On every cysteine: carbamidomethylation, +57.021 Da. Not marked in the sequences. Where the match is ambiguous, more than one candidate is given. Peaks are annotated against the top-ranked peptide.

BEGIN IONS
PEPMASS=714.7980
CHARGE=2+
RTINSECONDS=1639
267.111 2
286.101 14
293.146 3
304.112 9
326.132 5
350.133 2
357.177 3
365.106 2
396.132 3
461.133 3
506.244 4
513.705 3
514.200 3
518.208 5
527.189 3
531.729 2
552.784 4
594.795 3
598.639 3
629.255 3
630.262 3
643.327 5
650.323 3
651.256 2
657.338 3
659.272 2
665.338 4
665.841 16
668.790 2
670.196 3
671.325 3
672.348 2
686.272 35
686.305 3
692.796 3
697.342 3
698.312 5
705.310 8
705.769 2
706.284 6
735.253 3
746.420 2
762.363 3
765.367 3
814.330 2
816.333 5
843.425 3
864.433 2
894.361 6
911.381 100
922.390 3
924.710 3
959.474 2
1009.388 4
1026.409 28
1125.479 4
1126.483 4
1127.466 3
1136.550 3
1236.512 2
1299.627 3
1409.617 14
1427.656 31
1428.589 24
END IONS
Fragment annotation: 286.101 -> b3-18, 304.112 -> b3, 513.705 -> y8(2+), 518.208 -> b5, 629.255 -> y4, 686.272 -> y5, 706.284 -> prec-17(2+), 814.330 -> y6, 894.361 -> y7-17, 911.381 -> y7, 1009.388 -> y8-17, 1026.409 -> y8, 1125.479 -> y9, 1126.483 -> y9 M+1, 1236.512 -> y10-18, 1428.589 -> prec
Shortlist:
1. SSEVDPQGCMYR: 0.99
Calculated monoisotopic mass: 1427.5809 Da
Precursor mass error: +0.3 ppm
Matched intensity: 56%
Backbone bonds with an ion: 6 of 11
Measured neutral mass: 1427.581 Da
Order not shown by the fragments: S1-E3, C9-R12

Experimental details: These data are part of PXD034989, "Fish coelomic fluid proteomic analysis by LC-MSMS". Proteins were proteolysed with trypsin. The mass spectrometer used for acquisition was timsTOF Pro.